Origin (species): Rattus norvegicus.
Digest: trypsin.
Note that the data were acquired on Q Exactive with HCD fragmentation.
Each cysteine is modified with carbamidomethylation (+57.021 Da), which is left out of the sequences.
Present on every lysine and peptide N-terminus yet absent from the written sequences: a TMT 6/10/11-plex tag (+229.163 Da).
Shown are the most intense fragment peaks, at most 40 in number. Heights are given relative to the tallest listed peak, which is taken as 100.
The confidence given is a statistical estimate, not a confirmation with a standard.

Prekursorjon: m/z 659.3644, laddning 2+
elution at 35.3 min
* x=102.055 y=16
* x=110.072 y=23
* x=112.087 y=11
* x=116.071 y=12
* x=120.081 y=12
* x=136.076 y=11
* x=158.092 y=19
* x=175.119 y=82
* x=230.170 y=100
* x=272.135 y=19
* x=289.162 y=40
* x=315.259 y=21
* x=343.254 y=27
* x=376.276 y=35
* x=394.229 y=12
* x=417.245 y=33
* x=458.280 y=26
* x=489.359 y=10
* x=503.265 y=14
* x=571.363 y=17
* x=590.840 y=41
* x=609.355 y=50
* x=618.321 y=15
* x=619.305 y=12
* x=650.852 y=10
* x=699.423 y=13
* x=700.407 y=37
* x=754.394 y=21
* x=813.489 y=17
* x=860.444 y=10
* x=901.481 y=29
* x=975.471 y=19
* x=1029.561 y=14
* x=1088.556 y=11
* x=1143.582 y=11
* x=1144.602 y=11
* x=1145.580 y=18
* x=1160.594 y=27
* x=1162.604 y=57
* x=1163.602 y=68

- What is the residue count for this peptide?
  A total of 9 residues.

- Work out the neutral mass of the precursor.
  1316.714 Da [(m/z − 1.00728) × 2].

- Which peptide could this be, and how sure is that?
  IVQESDLER
ID confidence: highly likely, 95%
Could also be: nothing close

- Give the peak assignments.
  230.170 whole tag, 175.119 y1, 417.245 y3, 901.481 b6, 343.254 b1, 315.259 a1, 975.471 y8, 158.092 y1-NH3, 102.055 E immonium, 699.423 b4, 619.305 y5, 112.087 R-NH3 immonium, 650.852 parent-NH3^2

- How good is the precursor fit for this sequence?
  Referenced to the computed m/z of 659.3642, the error is +0.3 ppm.

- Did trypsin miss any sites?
  Missed cleavages: none.